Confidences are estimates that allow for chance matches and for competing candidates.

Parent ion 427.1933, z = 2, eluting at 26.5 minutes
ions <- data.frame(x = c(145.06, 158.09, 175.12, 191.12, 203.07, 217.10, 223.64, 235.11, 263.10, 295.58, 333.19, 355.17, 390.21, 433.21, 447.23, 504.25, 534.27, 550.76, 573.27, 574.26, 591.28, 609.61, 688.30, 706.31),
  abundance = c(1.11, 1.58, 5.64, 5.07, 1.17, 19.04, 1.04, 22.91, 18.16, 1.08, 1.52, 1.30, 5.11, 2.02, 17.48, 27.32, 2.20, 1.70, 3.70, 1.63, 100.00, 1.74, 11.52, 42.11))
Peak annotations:
175.12 y(1) +R
333.19 y(3) +GT
390.21 y(4) +G
447.23 y(5) +G
504.25 y(6) +G
591.28 y(7) +S
706.31 y(8) +D
263.10 b(2) +FD
158.09 y(1)-NH3
573.27 y(7)-H2O
574.26 y(7)-NH3
688.30 y(8)-H2O
235.11 a(2)
145.06 int(SG)
203.07 int(DS)
Best hit: FDSGGGGTR
Conf.: almost certain
PTMs: none
Chemical formula: C34H52N12O14
Calculated monoisotopic mass: 852.3726 Da
Precursor mass error: -0.6 ppm
Explained intensity: 88%
Order not fixed by the main ion series: G7-T8

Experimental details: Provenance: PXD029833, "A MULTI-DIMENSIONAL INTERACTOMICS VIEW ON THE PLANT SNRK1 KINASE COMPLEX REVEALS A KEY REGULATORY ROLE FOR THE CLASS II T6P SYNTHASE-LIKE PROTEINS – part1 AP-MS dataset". In terms of species, the sample is from Arabidopsis thaliana. Cleavage enzyme: trypsin.